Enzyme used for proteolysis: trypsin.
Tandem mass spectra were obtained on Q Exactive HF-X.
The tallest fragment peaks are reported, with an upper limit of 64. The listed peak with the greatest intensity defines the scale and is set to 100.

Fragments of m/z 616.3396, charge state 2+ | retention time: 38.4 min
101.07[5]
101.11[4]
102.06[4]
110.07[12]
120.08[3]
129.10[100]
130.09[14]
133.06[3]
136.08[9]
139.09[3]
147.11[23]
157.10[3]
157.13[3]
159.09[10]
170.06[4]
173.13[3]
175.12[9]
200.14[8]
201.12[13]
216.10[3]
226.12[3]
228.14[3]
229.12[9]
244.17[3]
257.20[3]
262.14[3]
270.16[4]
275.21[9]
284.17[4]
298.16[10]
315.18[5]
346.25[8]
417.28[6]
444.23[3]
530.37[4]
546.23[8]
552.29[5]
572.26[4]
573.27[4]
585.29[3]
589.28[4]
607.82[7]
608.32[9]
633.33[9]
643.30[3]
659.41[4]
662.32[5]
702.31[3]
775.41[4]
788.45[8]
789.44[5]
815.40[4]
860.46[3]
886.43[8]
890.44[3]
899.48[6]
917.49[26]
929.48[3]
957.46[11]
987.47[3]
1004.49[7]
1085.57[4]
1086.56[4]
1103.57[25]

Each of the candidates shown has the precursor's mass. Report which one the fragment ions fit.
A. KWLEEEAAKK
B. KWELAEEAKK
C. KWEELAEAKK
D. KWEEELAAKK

Select D (KWEEELAAKK). Matched ions (b and y): 12 for A, 12 for B, 14 for C and 18 for D.

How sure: 0.99
Fragment assignments: 101.11 = a1, 102.06 = E immonium, 129.10 = y1-H2O, 130.09 = y1-NH3, 147.11 = y1, 159.09 = W immonium, 200.14 = int(AK), 257.20 = y2-H2O, 275.21 = y2, 298.16 = b2-NH3, 315.18 = b2, 346.25 = y3, 417.28 = y4, 444.23 = b3, 530.37 = y5, 552.29 = y9^2, 573.27 = b4, 607.82 = precursor-NH3^2, 608.32 = precursor-NH3^2 iso1, 659.41 = y6, 702.31 = b5, 788.45 = y7, 815.40 = b6, 886.43 = b7, 899.48 = y8-H2O, 917.49 = y8, 929.48 = a8, 957.46 = b8, 1085.57 = b9, 1086.56 = y9-NH3, 1103.57 = y9